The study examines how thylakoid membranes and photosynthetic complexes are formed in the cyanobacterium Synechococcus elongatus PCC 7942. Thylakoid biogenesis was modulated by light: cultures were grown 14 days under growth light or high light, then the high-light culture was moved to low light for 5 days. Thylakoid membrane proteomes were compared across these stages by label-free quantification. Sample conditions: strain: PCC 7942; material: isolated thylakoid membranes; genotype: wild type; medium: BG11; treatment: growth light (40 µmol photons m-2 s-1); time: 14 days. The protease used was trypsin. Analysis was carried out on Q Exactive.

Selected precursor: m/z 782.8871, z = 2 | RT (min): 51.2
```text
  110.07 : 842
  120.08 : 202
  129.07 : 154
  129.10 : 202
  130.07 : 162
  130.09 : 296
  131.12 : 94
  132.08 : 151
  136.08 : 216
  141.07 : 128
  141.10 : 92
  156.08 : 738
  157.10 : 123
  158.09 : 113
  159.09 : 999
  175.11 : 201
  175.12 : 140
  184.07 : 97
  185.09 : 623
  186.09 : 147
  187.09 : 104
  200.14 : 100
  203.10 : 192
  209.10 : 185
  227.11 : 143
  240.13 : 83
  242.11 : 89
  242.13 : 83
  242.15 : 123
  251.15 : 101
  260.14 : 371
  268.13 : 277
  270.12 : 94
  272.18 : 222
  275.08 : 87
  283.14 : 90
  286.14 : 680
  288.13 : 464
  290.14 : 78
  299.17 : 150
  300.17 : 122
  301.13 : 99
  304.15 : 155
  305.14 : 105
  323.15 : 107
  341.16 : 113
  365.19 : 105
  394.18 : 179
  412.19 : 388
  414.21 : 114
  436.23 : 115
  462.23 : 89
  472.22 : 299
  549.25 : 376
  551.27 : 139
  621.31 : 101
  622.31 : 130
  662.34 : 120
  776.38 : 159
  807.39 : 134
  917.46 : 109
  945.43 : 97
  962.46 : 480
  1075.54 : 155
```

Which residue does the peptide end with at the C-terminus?
H, that is, histidine.

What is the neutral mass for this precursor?
Using (m/z − 1.00728) × 2, the mass is 1563.760 Da.

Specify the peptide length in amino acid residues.
Peptide length = 13 residues.

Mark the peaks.
156.08: y1+ +H | 227.11: y2+ +A | 341.16: y3+ +N | 412.19: y4+ +A | 549.25: y5+ +H | 662.34: y6+ +L | 776.38: y7+ +N | 962.46: y8+ +W | 1075.54: y9+ +I | 203.10: b2+ +TT | 304.15: b3+ +T | 209.10: y2-H2O+ | 323.15: y3-H2O+ | 394.18: y4-H2O+ | 945.43: y8-NH3+ | 185.09: b2-H2O+ | 286.14: b3-H2O+ | 472.22: b4-H2O+ | 175.11: a2+ | 158.09: AN-CO internal | 186.09: AN internal | 251.15: LH internal | 260.14: TW-CO internal | 270.12: TW-H2O internal | 272.18: WI-CO internal | 288.13: TW internal | 300.17: WI internal | 301.13: WN internal | 365.19: NLH internal | 414.21: IWN internal | 436.23: NLHA internal | 551.27: WNLH internal | 110.07: H immonium | 159.09: W immonium

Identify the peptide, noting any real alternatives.
TTTWIWNLHANAH
Conf.: 99%

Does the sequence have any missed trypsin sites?
No, none.

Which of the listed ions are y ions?
y1, y2, y3, y4, y5, y6, y7, y8 and y9.

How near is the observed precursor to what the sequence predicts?
Taking 782.8864 as the calculated m/z, the error equals +0.9 ppm.